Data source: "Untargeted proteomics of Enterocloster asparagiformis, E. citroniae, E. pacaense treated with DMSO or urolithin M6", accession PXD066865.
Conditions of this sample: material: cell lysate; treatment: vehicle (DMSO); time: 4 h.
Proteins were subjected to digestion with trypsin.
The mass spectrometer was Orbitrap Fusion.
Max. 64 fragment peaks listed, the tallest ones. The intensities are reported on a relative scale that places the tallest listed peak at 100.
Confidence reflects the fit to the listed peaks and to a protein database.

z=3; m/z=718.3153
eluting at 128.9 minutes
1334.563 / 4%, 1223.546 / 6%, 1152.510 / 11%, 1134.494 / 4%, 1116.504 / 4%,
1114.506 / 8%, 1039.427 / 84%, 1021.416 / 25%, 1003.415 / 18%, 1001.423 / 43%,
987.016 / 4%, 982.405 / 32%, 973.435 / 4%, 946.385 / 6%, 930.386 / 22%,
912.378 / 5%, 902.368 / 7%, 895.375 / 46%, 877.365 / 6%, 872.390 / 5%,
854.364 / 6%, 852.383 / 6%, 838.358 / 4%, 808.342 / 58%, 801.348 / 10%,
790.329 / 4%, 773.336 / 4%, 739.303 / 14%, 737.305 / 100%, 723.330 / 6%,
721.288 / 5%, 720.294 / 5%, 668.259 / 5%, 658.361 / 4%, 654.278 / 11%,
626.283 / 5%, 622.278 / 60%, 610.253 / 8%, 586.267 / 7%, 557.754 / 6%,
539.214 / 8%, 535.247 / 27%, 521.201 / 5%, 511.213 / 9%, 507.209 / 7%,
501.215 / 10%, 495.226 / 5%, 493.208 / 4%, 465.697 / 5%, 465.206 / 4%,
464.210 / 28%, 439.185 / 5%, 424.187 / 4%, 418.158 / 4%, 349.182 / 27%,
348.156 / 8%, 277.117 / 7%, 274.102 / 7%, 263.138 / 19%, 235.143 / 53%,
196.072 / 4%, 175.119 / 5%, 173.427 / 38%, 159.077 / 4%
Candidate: YVEDFFEALGSSADSADSSR [high]
Elemental formula: C92H133N23O37
Monoisotopic mass: 2151.9233 Da
Bond coverage: 16 of 19
Measured neutral mass: 2151.924 Da
Order taken from the database: Y1-V2, E3-D4
Matched peaks: int SA at 159.077; y1 at 175.119; a2 at 235.143; b2 at 263.138; int SAD at 274.102; int FE at 277.117; int FEA at 348.156; y3 at 349.182; int FFE at 424.187; y9-H2O++ at 439.185; y4 at 464.210; int FFEA at 495.226; b4 at 507.209; y11-H2O++ at 511.213; y5 at 535.247; int EDFF at 539.214; y6 at 622.278; a5 at 626.283; b5 at 654.278; y7 at 737.305; y8-H2O at 790.329; b6 at 801.348; y8 at 808.342; y9-H2O at 877.365; y9 at 895.375; b7-H2O at 912.378; b7 at 930.386; a8 at 973.435; y10 at 982.405; b8 at 1001.423; y11-H2O at 1021.416; y11 at 1039.427; b9 at 1114.506; y12-H2O at 1134.494; y12 at 1152.510; y13 at 1223.546